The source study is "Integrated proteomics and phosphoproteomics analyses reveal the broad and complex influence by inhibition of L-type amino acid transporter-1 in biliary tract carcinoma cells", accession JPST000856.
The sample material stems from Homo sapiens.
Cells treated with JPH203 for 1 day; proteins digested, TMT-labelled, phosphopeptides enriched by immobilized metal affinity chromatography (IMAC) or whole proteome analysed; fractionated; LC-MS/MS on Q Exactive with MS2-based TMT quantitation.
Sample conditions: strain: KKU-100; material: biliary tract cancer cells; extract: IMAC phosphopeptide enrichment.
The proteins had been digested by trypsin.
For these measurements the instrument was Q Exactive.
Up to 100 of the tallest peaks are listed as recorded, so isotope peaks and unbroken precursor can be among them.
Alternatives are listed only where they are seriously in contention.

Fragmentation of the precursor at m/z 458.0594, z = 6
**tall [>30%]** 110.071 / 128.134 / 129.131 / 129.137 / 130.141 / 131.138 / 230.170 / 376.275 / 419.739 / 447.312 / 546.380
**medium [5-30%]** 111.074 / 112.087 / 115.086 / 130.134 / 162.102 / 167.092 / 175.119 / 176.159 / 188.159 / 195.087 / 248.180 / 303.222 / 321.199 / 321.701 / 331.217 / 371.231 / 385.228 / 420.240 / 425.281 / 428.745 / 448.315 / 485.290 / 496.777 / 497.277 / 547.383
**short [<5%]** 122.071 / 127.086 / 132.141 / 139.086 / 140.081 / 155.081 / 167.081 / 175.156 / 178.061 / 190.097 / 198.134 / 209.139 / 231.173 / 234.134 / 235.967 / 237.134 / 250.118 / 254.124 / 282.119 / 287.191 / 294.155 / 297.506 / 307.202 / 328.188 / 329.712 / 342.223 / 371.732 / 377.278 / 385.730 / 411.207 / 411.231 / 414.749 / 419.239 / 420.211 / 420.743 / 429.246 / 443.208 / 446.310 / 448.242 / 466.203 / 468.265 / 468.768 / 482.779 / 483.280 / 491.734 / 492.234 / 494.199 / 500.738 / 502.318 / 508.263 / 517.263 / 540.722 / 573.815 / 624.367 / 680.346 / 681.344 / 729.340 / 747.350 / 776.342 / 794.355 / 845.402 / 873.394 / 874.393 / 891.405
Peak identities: 110.071 is Imm-H, 111.074 is Imm-H 13C, 112.087 is Imm-R-NH3, 127.086 is internal PG-CO, 128.134 is tag reporter, 129.131 is tag reporter, 129.137 is tag reporter, 130.134 is tag reporter, 130.141 is tag reporter, 131.138 is tag reporter, 132.141 is tag reporter 13C, 155.081 is internal PG, 167.092 is internal GH-CO, 195.087 is internal GH, 209.139 is internal HV-CO, 230.170 is intact tag, 231.173 is intact tag 13C, 237.134 is internal HV, 282.119 is internal SGH, 294.155 is internal GHV, 303.222 is a1, 321.199 is b4 2+, 321.701 is b4 2+ 13C, 331.217 is b1, 342.223 is y4 2+, 376.275 is y1, 377.278 is y1 13C, 385.228 is b5 2+, 385.730 is b5 2+ 13C, 419.739 is b6-H3PO4 2+, 420.240 is b6-H3PO4 2+ 13C, 420.743 is b6-H3PO4 2+ 13C2, 447.312 is y2, 448.242 is internal PGHR, 448.315 is y2 13C, 468.265 is b7-H3PO4 2+, 468.768 is b7-H3PO4 2+ 13C, 485.290 is b3, 494.199 is internal PDSGH, 496.777 is b8-H3PO4 2+, 497.277 is b8-H3PO4 2+ 13C, 546.380 is y3, 547.383 is y3 13C, 573.815 is b10-H3PO4 2+, 624.367 is b4-NH3
Match: (+229.16)-TPGRQS(+79.97)PGPGHRS(+79.97)PDSGHVAK(+229.16), strong / (+229.16)-TPGRQS(+79.97)PGPGHRSPDS(+79.97)GHVAK(+229.16), very weak
These differ only in where the modification sits.
Chemical formula: C104[13C]8H183N35[15N]2O39P2 | Calculated monoisotopic mass: 2742.3158 Da | Share of listed intensity explained: 80% | Order taken from the database: P2-G3, S6-G17